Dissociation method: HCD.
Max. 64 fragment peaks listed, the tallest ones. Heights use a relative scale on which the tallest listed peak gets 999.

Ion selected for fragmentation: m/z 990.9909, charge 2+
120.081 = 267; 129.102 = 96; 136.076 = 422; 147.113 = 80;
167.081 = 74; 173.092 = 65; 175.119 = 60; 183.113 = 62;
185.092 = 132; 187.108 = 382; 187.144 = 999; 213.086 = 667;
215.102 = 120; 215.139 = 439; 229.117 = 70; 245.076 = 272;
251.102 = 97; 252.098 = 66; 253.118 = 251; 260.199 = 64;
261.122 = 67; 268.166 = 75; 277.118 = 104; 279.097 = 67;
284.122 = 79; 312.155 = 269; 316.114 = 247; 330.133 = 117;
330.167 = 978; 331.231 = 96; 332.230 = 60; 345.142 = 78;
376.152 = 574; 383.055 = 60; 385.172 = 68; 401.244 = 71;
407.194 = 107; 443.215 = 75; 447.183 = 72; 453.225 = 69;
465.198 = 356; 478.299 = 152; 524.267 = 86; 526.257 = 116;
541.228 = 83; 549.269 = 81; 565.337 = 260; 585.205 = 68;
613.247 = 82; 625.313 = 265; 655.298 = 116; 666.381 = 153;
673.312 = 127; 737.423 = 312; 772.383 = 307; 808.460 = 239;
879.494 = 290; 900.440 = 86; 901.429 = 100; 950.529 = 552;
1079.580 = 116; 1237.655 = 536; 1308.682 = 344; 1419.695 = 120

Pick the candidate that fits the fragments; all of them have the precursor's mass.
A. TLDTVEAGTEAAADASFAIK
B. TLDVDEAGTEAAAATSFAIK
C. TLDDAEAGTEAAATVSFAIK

B, which is TLDVDEAGTEAAAATSFAIK. b and y ions matched in the spectrum: 7 for A, 16 for B and 7 for C.

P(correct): 0.99
Identified fragments: 147.11: y1, 260.20: y2, 331.23: y3, 478.30: y4, 565.34: y5, 666.38: y6, 737.42: y7, 808.46: y8, 879.49: y9, 950.53: y10, 1079.58: y11, 1237.66: y13, 1308.68: y14, 215.14: b2, 330.17: b3, 673.31: b6, 129.10: y1-H2O, 1419.70: y15-H2O, 312.16: b3-H2O, 526.26: b5-H2O, 655.30: b6-H2O, 187.14: a2, 173.09: internal AT, 187.11: internal DV-CO, 215.10: internal DV, 229.12: internal LD, 245.08: internal DE, 316.11: internal DEA, 330.13: internal DVD, 407.19: internal ATSF, 443.22: internal LDVD, 120.08: imm. F